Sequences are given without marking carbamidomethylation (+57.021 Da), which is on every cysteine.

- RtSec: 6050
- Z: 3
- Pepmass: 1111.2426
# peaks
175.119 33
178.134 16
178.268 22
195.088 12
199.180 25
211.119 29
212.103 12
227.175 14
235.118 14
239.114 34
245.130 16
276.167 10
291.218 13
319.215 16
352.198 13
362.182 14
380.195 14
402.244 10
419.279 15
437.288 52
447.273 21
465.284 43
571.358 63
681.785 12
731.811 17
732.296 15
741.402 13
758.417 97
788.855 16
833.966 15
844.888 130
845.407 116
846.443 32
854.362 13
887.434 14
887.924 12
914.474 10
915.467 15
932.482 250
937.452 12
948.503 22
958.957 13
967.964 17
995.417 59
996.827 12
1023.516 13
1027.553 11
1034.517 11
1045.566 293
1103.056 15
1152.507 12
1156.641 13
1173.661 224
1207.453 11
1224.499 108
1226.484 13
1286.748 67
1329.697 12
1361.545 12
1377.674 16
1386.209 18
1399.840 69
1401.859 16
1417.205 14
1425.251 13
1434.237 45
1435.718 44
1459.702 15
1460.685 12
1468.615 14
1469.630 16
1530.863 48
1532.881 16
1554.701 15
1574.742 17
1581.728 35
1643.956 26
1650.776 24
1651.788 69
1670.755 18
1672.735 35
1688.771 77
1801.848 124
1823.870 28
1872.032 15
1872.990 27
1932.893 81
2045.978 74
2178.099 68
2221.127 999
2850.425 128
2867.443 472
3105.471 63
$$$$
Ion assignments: 175.119 -> y1 | 199.180 -> a2 | 211.119 -> internal TH-CO | 212.103 -> internal PN | 227.175 -> b2 | 235.118 -> internal HP | 239.114 -> internal TH | 245.130 -> internal IM | 352.198 -> internal ITH | 437.288 -> a4 | 447.273 -> b4-H2O | 465.284 -> b4 | 758.417 -> y7 | 844.888 -> b15 2+ | 914.474 -> y9-H2O | 932.482 -> y9 | 1027.553 -> y10-H2O | 1045.566 -> y10 | 1156.641 -> y11-NH3 | 1173.661 -> y11 | 1286.748 -> y12 | 1399.840 -> y13 | 1434.237 -> y26 2+ | 1459.702 -> b13 | 1530.863 -> y14 | 1643.956 -> y15 | 1670.755 -> b15-H2O | 1688.771 -> b15 | 1801.848 -> b16 | 1932.893 -> b17 | 2045.978 -> b18 | 2850.425 -> y26-NH3 | 2867.443 -> y26
Possible sequences: {"IITHPNFNGNTLDNDIMLIKLSSPATLNSR with a sodium ion in place of a proton (+21.982 Da) (unlocalised)": "uncertain, 40%", "none of these": "uncertain, 60%"}

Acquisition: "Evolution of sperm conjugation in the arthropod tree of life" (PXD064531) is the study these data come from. Spermatostyles microdissected from seminal vesicles, sperm removed, solubilised in Laemmli buffer, separated by SDS-PAGE into 4 slices, in-gel trypsin digestion; nanoLC C18 90 min gradient on Orbitrap Fusion Lumos, data-dependent top-20 CID MS/MS. Sample details: organism: Cuerna striata; material: spermatostyles (pooled from several males); extract: SDS-PAGE gel slice, in-gel tryptic digest; fraction: gel slice 3. Protease used: trypsin. The instrument was Orbitrap Fusion Lumos.